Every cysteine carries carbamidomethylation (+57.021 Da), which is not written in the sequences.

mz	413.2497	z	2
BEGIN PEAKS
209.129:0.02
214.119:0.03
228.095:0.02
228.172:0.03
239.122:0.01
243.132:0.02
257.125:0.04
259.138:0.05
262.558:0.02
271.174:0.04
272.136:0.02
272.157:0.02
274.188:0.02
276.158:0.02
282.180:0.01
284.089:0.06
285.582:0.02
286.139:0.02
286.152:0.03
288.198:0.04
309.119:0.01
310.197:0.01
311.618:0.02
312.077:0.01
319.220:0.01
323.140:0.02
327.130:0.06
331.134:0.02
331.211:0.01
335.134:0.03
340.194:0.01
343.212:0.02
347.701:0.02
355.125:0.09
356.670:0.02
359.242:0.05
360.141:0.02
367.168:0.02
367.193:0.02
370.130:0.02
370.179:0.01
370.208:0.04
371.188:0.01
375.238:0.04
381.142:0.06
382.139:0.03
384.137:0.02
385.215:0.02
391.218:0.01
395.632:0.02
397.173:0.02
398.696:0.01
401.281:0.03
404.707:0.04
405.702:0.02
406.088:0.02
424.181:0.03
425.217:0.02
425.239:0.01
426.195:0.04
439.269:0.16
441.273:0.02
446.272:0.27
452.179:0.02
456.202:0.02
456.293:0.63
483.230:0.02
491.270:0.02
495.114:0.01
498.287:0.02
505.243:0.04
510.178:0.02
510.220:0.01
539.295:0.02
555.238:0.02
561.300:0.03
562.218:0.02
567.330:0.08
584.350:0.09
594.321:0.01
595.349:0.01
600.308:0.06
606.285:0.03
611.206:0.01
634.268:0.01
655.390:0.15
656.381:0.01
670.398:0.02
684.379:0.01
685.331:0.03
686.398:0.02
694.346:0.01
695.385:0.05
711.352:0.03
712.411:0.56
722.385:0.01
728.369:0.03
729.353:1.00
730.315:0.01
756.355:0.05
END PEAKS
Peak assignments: 359.242 [y3] | 456.293 [y4] | 584.350 [y5] | 655.390 [y6] | 712.411 [y7] | 370.208 [b4] | 271.174 [y2-NH3] | 439.269 [y4-NH3] | 567.330 [y5-NH3] | 695.385 [y7-NH3] | 257.125 [int GAQ] | 282.180 [int PAI]
Possible identities:
* IGAQPAIR, 99%
Modified residues: none | Elemental formula: C36H64N12O10 | Precursor error: -2.4 ppm | Intensity explained: 36% | Cleavages seen: 5 of 7 | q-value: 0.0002 | Protein: Uncharacterized protein (CCNA_02913, A0A0H3CDE9) | Position in protein: 168-175 | Precursor neutral mass: 824.485 Da | Order not shown by the fragments: A6-R8

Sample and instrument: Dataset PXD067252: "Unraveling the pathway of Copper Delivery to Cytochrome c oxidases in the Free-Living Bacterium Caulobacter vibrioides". Taxon: Caulobacter vibrioides NA1000. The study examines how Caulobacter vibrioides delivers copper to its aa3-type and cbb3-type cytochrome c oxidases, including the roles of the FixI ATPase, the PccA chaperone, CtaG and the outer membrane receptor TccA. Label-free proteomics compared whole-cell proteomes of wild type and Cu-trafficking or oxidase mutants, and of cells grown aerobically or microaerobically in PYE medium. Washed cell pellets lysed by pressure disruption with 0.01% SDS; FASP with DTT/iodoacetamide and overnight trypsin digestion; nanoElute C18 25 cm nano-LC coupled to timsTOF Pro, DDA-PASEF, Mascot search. Conditions of this sample: strain: NA1000; material: whole cells. Protease used: trypsin. Measurements were performed with timsTOF Pro as the instrument.